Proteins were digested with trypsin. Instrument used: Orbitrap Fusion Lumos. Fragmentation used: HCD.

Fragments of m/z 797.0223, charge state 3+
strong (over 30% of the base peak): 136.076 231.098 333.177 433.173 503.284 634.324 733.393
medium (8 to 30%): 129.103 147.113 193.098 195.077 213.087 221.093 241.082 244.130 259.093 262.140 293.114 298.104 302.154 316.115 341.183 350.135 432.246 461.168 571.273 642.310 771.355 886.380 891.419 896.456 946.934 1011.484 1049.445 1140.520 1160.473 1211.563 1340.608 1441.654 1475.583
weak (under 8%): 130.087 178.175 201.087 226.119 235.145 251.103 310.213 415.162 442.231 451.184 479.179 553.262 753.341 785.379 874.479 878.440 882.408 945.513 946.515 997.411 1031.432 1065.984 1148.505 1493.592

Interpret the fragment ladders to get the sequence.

The precursor, m/z 797.0223 with charge state 3+, has neutral mass 2388.045 Da.

For the y series, read from the C-terminus and start from water plus a proton (19.018):
y1 147.113: +128.095 = K
y2 262.140: +115.027 = D
y3 333.177: +71.037 = A
y4 432.246: +99.069 = V
y5 503.284: +71.038 = A
y6 634.324: +131.040 = M
y7 733.393: +99.069 = V
y8 896.456: +163.063 = Y
y9 1011.484: +115.028 = D
y10 1140.520: +129.036 = E
y11 1211.563: +71.043 = A
y12 1340.608: +129.045 = E
y13 1441.654: +101.046 = T
Gap from the last y ion to MH+: 947.40 = residues not identified by this step

Starting from a proton (1.007), the b series reads from the N-terminus:
b2 259.093: +258.086 = a mass that would fit E + E
b3 316.115: +57.022 = G
b4 479.179: +163.064 = Y
b(n) 1049.445: +570.266 = residues not identified by this step
b(n) 1493.592: +444.147 = residues not identified by this step

The complement of y 1441.654 lies 469.23 from b 479.179: residues not identified by this step

Together the steps give <gap 258.086>GY<gap 469.23>TEAEDYVMAVADK, with each open stretch written as its mass.

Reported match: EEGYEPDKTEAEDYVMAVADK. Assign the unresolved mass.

Gap 258.086 -> EE (258.085)
Gap 469.23 -> EPDK (469.217)
The peptide's calculated mass is 2388.032 Da.

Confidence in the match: high
Ions assigned: 129.10: y1-18, 130.09: y1-17, 136.08: imm. Y, 147.11: y1, 193.10: internal-GY-28, 201.09: internal-EA, 213.09: internal-PD, 221.09: internal-GY, 231.10: a2, 241.08: b2-18, 244.13: y2-18, 259.09: b2, 262.14: y2, 293.11: internal-YE, 298.10: b3-18, 302.15: internal-VMA, 316.12: b3, 333.18: y3, 341.18: internal-PDK, 350.14: internal-EGY, 432.25: y4, 442.23: internal-PDKT, 451.18: a4, 461.17: b4-18, 479.18: b4, 503.28: y5, 571.27: internal-PDKTE, 634.32: y6, 642.31: internal-PDKTEA, 733.39: y7, 785.38: y14^2+, 878.44: y8-18, 882.41: y16-18^2+, 891.42: y16^2+, 896.46: y8, 946.93: y17-18^2+, 1011.48: y9, 1031.43: b9-18, 1049.45: b9, 1065.98: y19^2+, 1140.52: y10, 1160.47: b10-18, 1211.56: y11, 1340.61: y12, 1441.65: y13, 1475.58: b13-18, 1493.59: b13